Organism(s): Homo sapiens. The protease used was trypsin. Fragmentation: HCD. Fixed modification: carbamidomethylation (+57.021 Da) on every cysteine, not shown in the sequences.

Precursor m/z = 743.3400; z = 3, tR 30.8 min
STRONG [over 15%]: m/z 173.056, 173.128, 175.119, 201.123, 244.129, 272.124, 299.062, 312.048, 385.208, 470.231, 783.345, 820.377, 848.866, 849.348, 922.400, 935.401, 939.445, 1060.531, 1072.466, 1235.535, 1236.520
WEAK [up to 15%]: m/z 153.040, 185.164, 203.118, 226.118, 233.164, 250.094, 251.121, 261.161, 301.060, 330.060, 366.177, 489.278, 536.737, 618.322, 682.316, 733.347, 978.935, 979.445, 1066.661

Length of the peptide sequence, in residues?
19 amino acid residues.

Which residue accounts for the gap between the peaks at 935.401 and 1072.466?
The observed gap, 137.065, agrees with the residue mass of histidine (H), 137.059.

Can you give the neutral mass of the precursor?
2226.998 Da, obtained as 3 × (m/z − 1.00728).

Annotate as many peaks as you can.
y1 +R 175.119 | y5 489.278 | y6 +E 618.322 | y7 +D 733.347 | y8 +S 820.377 | y9 +D 935.401 | y10 +H 1072.466 | y10^2+ 536.737 | y11 +Y 1235.535 | y12^2+ +K 682.316 | y14^2+ +SD 783.345 | y15^2+ +M 848.866 | y16^2+ +F 922.400 | y17^2+ +I 978.935 | b1 +[Carbamyl]-E 173.056 | b2 +V 272.124 | b3 +I 385.208 | a2 244.129 | IF-28 internal 233.164 | IF internal 261.161 | y17^2+ isotope 979.445

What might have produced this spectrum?
1. [Carbamyl]-EVIFMSDKYHDSDEATAAR	fairly confident, 90%

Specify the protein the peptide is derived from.
Deoxycytidylate deaminase (DCTD, P32321), residues 124 to 142.

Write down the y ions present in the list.
y1, y5, y6, y7, y8, y9, y10, y11, y12, y14, y15, y16 and y17.

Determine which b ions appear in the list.
b1, b2 and b3.